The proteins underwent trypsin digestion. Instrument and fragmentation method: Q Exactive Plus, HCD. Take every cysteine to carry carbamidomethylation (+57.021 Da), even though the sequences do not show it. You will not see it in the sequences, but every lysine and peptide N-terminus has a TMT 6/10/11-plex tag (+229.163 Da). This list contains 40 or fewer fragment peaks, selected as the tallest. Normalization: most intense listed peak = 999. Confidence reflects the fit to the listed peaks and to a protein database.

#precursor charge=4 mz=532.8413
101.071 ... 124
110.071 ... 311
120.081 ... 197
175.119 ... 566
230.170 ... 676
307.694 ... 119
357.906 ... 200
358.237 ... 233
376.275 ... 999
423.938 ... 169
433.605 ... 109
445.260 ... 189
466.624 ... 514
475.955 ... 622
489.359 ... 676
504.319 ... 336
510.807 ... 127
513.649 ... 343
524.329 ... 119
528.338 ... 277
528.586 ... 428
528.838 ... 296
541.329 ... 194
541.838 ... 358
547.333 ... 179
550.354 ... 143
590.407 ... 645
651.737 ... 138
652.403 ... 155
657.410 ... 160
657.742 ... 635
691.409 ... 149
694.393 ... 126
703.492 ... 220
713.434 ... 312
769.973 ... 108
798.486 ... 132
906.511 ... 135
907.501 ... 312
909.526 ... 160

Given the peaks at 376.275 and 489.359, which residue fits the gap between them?
Here the gap is 113.084, a match for leucine or isoleucine (L/I) with its residue mass of 113.084.

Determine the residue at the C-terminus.
Lysine, K.

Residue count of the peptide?
Peptide length = 12 residues.

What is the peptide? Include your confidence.
* RVEQKPTQLTLK | 99%

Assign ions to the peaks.
immonium Q (101.071), cleaved tag (230.170), b3(2+) (307.694), y1 (376.275), b8(3+) (475.955), y2 (489.359), b9(3+) (513.649), prec-18(4+) (528.338), prec-17(4+) (528.586), prec-17(4+) 13C (528.838), b5-17(2+) (541.838), b10(3+) (547.333), b5(2+) (550.354), y3 (590.407), y4 (703.492), b8(2+) (713.434), b9(2+) (769.973)

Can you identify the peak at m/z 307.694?
Peak m/z 307.694 -> b3(2+): the first 3 residues (RVE), charge 2+.

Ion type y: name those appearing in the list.
y1, y2, y3 and y4.

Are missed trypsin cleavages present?
1, namely after R1.